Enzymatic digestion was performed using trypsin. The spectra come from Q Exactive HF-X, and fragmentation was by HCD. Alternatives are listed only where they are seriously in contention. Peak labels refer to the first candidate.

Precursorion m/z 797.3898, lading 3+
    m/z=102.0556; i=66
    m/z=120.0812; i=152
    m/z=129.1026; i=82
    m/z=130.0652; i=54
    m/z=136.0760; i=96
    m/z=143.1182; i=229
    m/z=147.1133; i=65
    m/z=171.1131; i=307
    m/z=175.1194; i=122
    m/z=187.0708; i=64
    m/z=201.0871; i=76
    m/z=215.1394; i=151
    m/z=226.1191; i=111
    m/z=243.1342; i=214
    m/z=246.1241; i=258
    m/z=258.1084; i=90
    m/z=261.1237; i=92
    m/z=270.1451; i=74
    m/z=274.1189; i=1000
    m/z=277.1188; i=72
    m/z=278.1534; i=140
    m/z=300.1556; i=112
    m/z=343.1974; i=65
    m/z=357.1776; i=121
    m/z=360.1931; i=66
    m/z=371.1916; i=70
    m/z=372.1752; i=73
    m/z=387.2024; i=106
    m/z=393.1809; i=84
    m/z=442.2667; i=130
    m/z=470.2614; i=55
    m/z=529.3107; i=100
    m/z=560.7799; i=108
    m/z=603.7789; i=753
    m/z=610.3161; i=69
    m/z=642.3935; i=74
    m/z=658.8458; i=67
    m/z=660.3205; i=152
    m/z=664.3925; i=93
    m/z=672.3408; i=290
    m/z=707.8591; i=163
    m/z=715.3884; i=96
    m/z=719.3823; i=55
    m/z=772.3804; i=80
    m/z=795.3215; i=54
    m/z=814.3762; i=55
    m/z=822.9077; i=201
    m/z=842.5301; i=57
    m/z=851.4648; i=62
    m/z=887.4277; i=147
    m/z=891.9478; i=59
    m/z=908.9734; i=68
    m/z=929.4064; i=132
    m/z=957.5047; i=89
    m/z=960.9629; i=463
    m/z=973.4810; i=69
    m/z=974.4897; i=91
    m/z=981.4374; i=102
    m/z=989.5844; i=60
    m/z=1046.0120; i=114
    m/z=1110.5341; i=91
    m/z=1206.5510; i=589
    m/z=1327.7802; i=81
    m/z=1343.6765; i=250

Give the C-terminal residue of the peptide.
That is arginine (R).

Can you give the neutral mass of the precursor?
2389.148 Da, found by subtracting 1.00728 from the m/z and multiplying the difference by 3.

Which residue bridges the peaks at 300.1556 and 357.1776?
Observed difference: 57.0220. Matching residue: glycine (G). Residue mass: 57.0215.

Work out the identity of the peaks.
102.0556: immonium E, 120.0812: immonium F, 136.0760: immonium Y, 143.1182: a2, 171.1131: b2, 175.1194: y1, 226.1191: APG internal, 258.1084: AEG internal, 300.1556: b3, 357.1776: b4, 371.1916: AEGI internal, 442.2667: a5, 470.2614: b5, 672.3408: y11++, 707.8591: y12++, 772.3804: y13++, 822.9077: y14++, 887.4277: y15++, 960.9629: y16++, 1046.0120: y18++, 1110.5341: y19++, 1343.6765: y11

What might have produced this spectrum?
VAEGIFETEAPGGYKFYLQDR
ID confidence: probable

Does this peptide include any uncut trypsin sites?
1, after K15.

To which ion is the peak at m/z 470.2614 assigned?
Ion: b5. m/z: 470.2614. Corresponds to the first 5 residues (VAEGI), charge 1+.

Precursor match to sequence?
Calculated m/z 797.3936 implies an error of -4.8 ppm.

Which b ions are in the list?
b2, b3, b4 and b5.